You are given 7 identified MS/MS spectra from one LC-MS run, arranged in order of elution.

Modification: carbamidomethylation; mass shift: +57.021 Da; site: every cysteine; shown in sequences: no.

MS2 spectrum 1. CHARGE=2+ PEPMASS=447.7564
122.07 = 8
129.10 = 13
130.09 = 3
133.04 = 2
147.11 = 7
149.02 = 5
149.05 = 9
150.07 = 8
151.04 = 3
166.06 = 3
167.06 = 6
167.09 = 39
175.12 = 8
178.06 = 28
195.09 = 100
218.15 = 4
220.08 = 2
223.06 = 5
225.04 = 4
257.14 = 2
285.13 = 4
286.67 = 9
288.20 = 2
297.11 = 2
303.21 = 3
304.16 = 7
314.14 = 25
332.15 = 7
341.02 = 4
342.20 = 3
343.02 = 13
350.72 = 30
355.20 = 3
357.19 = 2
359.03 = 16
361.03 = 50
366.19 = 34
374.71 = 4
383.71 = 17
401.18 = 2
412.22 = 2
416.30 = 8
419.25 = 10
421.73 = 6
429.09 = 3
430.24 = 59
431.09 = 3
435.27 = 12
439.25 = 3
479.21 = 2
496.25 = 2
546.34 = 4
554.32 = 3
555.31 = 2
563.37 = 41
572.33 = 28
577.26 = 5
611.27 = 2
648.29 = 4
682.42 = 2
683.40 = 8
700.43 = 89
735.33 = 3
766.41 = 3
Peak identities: 147.11 (y(1) +K), 303.21 (y(2) +R), 416.30 (y(3) +L), 563.37 (y(4) +F), 700.43 (y(5) +H), 350.72 (y(5)++), 419.25 (y(6)++ +H), 195.09 (b(2) +GH), 332.15 (b(3) +H), 479.21 (b(4) +F), 374.71 (b(6)++ +LR), 129.10 (y(1)-H2O), 130.09 (y(1)-NH3), 546.34 (y(4)-NH3), 683.40 (y(5)-NH3), 342.20 (y(5)-NH3++), 314.14 (b(3)-H2O), 366.19 (b(6)-NH3++), 167.09 (a(2)), 439.25 (p-NH3++), 257.14 (internal-HF-CO), 285.13 (internal-HF), 554.32 (internal-HFLR)
Best candidate: GHHFLRK
Chance of being right: 0.99
Backbone bonds with an ion: 6 of 6; Residues the ladder does not order: none

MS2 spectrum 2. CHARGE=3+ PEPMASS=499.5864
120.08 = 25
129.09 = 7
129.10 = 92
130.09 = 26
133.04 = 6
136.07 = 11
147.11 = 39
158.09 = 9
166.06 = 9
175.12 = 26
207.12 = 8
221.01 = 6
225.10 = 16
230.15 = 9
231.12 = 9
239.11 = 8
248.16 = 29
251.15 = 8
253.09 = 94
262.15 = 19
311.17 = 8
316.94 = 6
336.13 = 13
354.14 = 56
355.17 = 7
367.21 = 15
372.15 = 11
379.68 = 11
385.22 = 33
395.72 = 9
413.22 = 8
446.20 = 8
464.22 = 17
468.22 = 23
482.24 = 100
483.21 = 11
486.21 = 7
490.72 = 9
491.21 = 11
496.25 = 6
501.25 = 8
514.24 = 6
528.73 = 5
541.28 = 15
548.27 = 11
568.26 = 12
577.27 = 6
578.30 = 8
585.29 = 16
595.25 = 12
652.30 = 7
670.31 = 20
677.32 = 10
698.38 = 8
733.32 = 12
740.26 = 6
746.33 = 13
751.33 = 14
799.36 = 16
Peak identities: 175.12 (y(1) +R), 413.22 (y(3) +TH), 207.12 (y(3)++), 541.28 (y(4) +Q), 670.31 (y(5) +E), 799.36 (y(6) +E), 585.29 (b(5)), 698.38 (b(6) +L), 158.09 (y(1)-NH3), 652.30 (y(5)-H2O), 311.17 (b(3)-NH3), 568.26 (b(5)-NH3)
Best candidate: KAQQELEEQTHR
Chance of being right: 0.90
Backbone bonds with an ion: 6 of 11; Residues the ladder does not order: K1-E5, T10-H11

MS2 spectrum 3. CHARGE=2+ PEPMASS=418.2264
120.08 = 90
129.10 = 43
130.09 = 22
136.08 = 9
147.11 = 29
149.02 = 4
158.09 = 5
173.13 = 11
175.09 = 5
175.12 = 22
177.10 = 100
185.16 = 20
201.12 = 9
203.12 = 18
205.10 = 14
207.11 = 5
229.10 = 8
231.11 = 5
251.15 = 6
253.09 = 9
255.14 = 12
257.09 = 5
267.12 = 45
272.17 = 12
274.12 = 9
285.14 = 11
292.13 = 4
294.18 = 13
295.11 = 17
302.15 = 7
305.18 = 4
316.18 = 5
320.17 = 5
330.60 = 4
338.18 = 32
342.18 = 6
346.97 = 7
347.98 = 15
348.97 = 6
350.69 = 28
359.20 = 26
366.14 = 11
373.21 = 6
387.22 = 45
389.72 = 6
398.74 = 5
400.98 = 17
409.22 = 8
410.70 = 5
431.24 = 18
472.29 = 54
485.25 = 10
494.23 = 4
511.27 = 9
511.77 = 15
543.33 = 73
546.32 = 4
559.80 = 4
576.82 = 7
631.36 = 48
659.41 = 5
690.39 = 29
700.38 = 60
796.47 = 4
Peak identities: 147.11 (y(1) +K), 294.18 (y(2) +F), 431.24 (y(3) +H), 631.36 (y(5) +SL), 316.18 (y(5)++), 389.72 (y(6)++ +F), 205.10 (b(2) +GF), 292.13 (b(3) +S), 129.10 (y(1)-H2O), 130.09 (y(1)-NH3), 274.12 (b(3)-H2O), 177.10 (a(2)), 409.22 (p-H2O++), 320.17 (internal-SLH-H2O), 338.18 (internal-SLH), 485.25 (internal-FSLH), 120.08 (immonium F)
Best candidate: GFSLHFK
Chance of being right: 0.95
Backbone bonds with an ion: 6 of 6; Residues the ladder does not order: none
Probably co-isolated: M[Oxidation]FALSPR (2+, m/z 419.22): 175.12 (y(1)), 272.17 (y(2)), 295.11 (b(2)), 359.20 (y(3)), 472.29 (y(4)), 543.33 (y(5)), 690.39 (y(6))

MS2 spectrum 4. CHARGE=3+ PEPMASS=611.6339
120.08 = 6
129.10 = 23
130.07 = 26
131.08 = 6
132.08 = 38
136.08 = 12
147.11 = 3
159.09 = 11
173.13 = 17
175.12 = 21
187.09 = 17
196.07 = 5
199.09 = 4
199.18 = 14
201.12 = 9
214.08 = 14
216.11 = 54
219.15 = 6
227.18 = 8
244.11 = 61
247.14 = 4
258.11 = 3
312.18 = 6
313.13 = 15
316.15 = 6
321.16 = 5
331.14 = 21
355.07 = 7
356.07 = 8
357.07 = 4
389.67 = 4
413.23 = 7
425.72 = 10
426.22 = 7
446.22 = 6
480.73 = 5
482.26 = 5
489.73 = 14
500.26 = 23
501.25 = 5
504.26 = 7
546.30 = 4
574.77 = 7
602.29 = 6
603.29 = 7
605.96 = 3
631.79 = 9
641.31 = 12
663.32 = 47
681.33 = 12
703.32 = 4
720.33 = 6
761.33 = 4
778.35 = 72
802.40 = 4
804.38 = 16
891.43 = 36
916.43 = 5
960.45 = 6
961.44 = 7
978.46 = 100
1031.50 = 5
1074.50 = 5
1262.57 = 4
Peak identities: 175.12 (y(1) +R), 504.26 (y(4) +NSQ), 641.31 (y(5) +H), 321.16 (y(5)++), 804.38 (y(6) +Y), 1031.50 (y(8) +NL), 501.25 (b(4)), 703.32 (b(6) +MA), 802.40 (b(7) +V), 916.43 (b(8) +N), 605.96 (p-NH3+++), 136.08 (immonium Y), 159.09 (immonium W)
Best candidate: KGEWMAVNLYHNSQR
Chance of being right: 0.90
Backbone bonds with an ion: 8 of 14; Residues the ladder does not order: K1-W4, M5-A6, N12-Q14

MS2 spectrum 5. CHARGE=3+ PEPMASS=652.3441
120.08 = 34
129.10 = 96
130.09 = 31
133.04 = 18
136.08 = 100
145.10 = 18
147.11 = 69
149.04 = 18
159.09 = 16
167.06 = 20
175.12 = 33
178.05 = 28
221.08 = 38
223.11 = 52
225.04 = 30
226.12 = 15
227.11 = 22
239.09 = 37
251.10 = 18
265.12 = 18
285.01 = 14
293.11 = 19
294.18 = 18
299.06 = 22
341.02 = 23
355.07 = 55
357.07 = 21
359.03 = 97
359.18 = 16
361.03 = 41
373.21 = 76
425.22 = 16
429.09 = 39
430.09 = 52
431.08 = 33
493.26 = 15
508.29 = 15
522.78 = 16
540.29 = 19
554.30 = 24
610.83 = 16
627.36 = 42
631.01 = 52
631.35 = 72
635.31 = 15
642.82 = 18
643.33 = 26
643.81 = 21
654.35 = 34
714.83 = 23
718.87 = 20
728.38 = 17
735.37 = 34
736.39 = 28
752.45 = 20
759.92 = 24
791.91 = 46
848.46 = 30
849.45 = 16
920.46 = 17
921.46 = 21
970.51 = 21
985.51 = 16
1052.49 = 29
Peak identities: 147.11 (y(1) +K), 373.21 (y(3) +PE), 735.37 (y(6) +SFQ), 848.46 (y(7) +L), 985.51 (y(8) +H), 493.26 (y(8)++), 752.45 (b(7)), 970.51 (b(9) +M[Oxidation]A), 554.30 (b(10)++ +H), 610.83 (b(11)++ +L), 654.35 (b(12)++ +S), 791.91 (b(14)++ +FQ), 129.10 (y(1)-H2O), 130.09 (y(1)-NH3), 642.82 (y(11)-H2O++), 643.33 (y(11)-NH3++), 227.11 (b(2)-NH3), 718.87 (b(13)-H2O++), 631.01 (p-CH4SO+++), 120.08 (immonium F), 631.35 (p-CH4SO+++ 13C)
Best candidate: SRPVVNVM[Oxidation]AHLSFQPEK
Chance of being right: 0.90
Backbone bonds with an ion: 7 of 16; Residues the ladder does not order: S1-V7, M8-A9, F13-Q14, P15-E16

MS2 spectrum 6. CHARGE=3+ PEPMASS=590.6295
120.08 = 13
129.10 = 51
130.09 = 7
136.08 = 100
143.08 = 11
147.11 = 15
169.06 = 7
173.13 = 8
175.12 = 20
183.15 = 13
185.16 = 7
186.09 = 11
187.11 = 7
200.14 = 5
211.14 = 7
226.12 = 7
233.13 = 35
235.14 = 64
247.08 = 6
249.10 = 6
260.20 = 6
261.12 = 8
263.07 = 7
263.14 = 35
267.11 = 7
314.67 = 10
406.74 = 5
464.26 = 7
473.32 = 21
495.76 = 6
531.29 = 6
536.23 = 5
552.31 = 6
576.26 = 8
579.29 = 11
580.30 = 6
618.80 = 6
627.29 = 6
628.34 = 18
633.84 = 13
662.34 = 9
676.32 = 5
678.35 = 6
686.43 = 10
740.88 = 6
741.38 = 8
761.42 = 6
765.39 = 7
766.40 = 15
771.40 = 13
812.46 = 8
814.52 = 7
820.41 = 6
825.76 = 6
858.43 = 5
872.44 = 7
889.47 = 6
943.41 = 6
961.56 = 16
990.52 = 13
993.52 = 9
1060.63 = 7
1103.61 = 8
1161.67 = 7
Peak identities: 147.11 (y(1) +K), 662.34 (y(6)), 761.42 (y(7) +V), 889.47 (y(8) +Q), 990.52 (y(9) +T), 495.76 (y(9)++), 1103.61 (y(10) +L), 552.31 (y(10)++), 633.84 (y(11)++ +Y), 740.88 (y(13)++ +DV), 143.08 (b(2) +AA), 676.32 (b(12)++), 129.10 (y(1)-H2O), 130.09 (y(1)-NH3), 872.44 (y(8)-NH3), 226.12 (b(3)-CH4SO), 136.08 (immonium Y), 741.38 (y(13)++ 13C)
Best candidate: AAM[Oxidation]DVYLTQVKDSANK
Chance of being right: 0.99
Backbone bonds with an ion: 10 of 15; Residues the ladder does not order: D4-V5, K11-D12, S13-N15

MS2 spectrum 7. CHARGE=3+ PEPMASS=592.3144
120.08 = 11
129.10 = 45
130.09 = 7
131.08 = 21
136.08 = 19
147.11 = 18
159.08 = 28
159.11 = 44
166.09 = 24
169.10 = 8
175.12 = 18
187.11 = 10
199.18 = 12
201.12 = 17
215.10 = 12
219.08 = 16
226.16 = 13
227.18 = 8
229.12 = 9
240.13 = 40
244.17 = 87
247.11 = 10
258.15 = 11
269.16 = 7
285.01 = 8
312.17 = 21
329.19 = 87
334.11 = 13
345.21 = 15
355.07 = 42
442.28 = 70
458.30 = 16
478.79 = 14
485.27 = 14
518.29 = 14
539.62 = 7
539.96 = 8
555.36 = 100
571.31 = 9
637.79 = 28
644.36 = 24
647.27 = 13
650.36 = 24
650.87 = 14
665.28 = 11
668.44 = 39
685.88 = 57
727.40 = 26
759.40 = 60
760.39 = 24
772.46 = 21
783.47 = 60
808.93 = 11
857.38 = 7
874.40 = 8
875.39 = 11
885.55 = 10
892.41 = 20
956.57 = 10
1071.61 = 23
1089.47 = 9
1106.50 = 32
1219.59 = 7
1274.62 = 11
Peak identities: 147.11 (y(1) +K), 244.17 (y(2) +P), 345.21 (y(3) +T), 458.30 (y(4) +I), 644.36 (y(6) +AD), 772.46 (y(7) +K), 885.55 (y(8) +L), 956.57 (y(9) +A), 478.79 (y(9)++), 1071.61 (y(10) +D), 650.36 (y(12)++ +DI), 685.88 (y(13)++ +A), 759.40 (y(14)++ +M[Oxidation]), 808.93 (y(15)++ +V), 539.62 (y(15)+++), 159.08 (b(2) +AS), 258.15 (b(3) +V), 129.10 (y(1)-H2O), 130.09 (y(1)-NH3), 226.16 (y(2)-H2O), 240.13 (b(3)-H2O), 131.08 (a(2)), 334.11 (internal-M[Oxidation]AD), 539.96 (y(15)+++ 13C)
Best candidate: ASVM[Oxidation]ADIDALKADITPK
Chance of being right: 0.99
Backbone bonds with an ion: 13 of 16; Residues the ladder does not order: A1-S2, D6-I7, A12-D13
Probably co-isolated: EKEYDLNVDILLPGR (3+, m/z 591.98): 175.12 (y(1)), 329.19 (y(3)), 442.28 (y(4)), 555.36 (y(5)), 665.28 (b(5)), 668.44 (y(6)), 783.47 (y(7)), 892.41 (b(7)), 1106.50 (b(9)), 1219.59 (b(10))

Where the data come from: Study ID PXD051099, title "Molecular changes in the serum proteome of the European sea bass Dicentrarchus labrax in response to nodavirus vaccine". organism=Dicentrarchus labrax. For digestion, trypsin was used. Data were collected on Orbitrap Exploris 480.